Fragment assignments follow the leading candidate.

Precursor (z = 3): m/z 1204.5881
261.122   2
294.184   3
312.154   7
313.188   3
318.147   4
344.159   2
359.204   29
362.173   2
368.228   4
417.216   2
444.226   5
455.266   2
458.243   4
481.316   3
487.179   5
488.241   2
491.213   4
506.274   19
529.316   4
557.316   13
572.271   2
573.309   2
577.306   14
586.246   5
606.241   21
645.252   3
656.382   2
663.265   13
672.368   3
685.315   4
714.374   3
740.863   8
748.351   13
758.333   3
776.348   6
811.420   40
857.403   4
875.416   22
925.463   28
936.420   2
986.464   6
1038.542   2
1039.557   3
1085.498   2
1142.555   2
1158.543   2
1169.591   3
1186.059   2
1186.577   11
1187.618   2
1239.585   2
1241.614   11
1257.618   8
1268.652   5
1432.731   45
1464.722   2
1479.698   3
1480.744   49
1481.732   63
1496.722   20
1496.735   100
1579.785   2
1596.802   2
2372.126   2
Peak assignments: y(3) = 359.204, y(4) = 506.274, y(5) = 577.306, y(6) = 714.374, y(7) = 811.420, y(8) = 925.463, y(9) = 1038.542, y(10) = 1169.591, y(11) = 1268.652, y(13) = 1480.744, y(13)++ = 740.863, y(14) = 1579.785, b(4) = 313.188, b(6) = 573.309, b(7) = 672.368, b(11) = 1158.543, b(12) = 1257.618, b(12)-H2O = 1239.585, internal DVP = 312.154, internal GM[Oxidation]L = 318.147, internal PYT-H2O = 344.159, internal PYT = 362.173, internal VGM[Oxidation]L = 417.216, internal VMIN = 458.243, internal NQED = 487.179, internal PYTE = 491.213, internal PYTED = 606.241, internal PYTEDG = 663.265
Ranked matches:
  GVVGM[Oxidation]LVNQEDVPYTEDGLVPDVMINPHAFPSR, 85%
  GVVGMLVNQEDVPYTEDGLVPDVM[Oxidation]INPHAFPSR, 5%
  GVVGMLVNQEDVP[Oxidation]YTEDGLVPDVMINPHAFPSR, 5%
The peaks do not settle the modification site.
PTMs: oxidation on M5
Molecular formula: C159H247N41O51S2
Intensity explained: 43%
Bond coverage: 16 of 32
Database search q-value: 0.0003
Organism: Nitrososphaera viennensis
Precursor neutral mass: 3610.742 Da
Stretches of unproven order: G1-G4, M5-L6, N8-D11, P13-L19, P21-D22, P31-R33

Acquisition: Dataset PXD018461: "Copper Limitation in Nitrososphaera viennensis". Material from Nitrososphaera viennensis EN76 was analysed. The sample: strain: EN76; material: cells; treatment: copper limitation (TETA chelator); time: 13 days; extract: TRIzol protein extract. Protein digestion was performed with trypsin. Mass spectrometer used: Q Exactive Plus. Charge deconvolution was applied to those fragments whose charge was readable.